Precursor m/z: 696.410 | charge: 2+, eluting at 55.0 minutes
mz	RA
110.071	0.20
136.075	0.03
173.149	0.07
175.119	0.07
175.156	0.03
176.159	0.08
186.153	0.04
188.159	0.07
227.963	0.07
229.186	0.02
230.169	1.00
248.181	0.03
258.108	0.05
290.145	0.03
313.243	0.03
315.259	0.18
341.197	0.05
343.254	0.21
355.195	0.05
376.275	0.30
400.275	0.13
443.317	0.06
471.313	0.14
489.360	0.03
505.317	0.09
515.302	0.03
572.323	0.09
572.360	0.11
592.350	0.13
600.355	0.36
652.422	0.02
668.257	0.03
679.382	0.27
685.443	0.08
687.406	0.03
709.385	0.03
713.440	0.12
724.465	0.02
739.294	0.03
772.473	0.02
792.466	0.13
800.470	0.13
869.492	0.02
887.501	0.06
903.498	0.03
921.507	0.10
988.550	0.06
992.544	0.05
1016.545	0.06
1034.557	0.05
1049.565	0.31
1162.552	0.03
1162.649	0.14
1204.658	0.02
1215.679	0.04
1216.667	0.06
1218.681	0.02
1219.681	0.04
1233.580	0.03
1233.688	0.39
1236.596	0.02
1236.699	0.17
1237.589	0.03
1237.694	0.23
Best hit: [TMT6plex]-LGAEISSEK[TMT6plex] (almost certain, 99%)
Modified residues: a TMT 6/10/11-plex tag on the N-terminus and a TMT 6/10/11-plex tag on K9; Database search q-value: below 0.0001; Protein: Eukaryotic translation initiation factor 3 subunit M (eIF3m, Q7JVI3); Location: 26-34; Organism: Drosophila melanogaster; Stretches of unproven order: none
Peaks accounted for: 376.275 [y1]; 505.317 [y2]; 592.350 [y3]; 679.382 [y4]; 792.466 [y5]; 921.507 [y6]; 992.544 [y7]; 1049.565 [y8]; 343.254 [b1]; 400.275 [b2]; 471.313 [b3]; 600.355 [b4]; 713.440 [b5]; 800.470 [b6]; 887.501 [b7]; 1016.545 [b8]; 903.498 [y6-H2O]; 869.492 [b7-H2O]; 315.259 [a1]; 443.317 [a3]; 572.360 [a4]; 685.443 [a5]; 772.473 [a6]; 988.550 [a8]; 687.406 [parent-H2O 2+]; 258.108 [int(GAE)]; 230.169 [intact tag]

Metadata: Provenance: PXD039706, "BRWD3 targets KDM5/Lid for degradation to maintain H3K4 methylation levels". The analysed material came from Drosophila melanogaster. Sample details: material: embryos; time: 18-24 h after egg laying; extract: anti-HA immunoprecipitation; mixed conditions: BRWD3-HA IP and Oregon-R control IP, 3 replicates each. Proteolytic enzyme: trypsin. Instrument: Orbitrap Fusion, HCD.